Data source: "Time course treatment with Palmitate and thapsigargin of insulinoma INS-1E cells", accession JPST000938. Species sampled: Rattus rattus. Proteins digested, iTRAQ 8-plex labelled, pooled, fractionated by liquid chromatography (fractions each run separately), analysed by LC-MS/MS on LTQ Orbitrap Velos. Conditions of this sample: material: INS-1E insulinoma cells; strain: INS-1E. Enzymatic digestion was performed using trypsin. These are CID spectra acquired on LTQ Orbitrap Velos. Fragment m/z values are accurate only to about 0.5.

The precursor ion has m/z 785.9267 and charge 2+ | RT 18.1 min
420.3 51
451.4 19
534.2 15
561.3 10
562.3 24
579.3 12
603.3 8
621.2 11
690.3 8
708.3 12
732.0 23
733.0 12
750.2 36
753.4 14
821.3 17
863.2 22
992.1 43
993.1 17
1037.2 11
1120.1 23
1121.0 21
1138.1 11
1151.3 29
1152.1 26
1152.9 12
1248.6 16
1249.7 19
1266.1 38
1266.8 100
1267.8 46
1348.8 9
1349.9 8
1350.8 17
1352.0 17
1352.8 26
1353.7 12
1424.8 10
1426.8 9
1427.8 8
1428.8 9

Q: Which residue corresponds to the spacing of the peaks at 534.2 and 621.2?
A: The residue mass of serine (S) is 87.0, which matches the gap of 87.0.

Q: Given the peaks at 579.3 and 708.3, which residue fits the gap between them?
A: Gap of 129.0 observed, consistent with residue mass 129.0 for glutamate (E).

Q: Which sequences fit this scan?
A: (itraq8)-DNSELEQK(itraq8) - confident

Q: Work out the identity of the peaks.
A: 451.4 y1, 579.3 y2, 708.3 y3, 821.3 y4, 1037.2 y6, 1151.3 y7, 420.3 b1, 534.2 b2, 621.2 b3, 750.2 b4, 863.2 b5, 992.1 b6, 1120.1 b7, 561.3 y2-H2O, 562.3 y2-NH3, 690.3 y3-H2O, 603.3 b3-H2O, 732.0 b4-H2O, 733.0 b4-H2O 13C, 993.1 b6 13C

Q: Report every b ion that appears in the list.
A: b1, b2, b3, b4, b5, b6 and b7.

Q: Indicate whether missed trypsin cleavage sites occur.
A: None.

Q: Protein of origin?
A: DNA repair protein RAD50 (Rad50, Q9JIL8, Rattus norvegicus), residues 285 to 292.

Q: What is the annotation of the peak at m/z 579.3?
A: Peak at m/z 579.3, assigned y2: the last 2 residues (QK), charge 1+.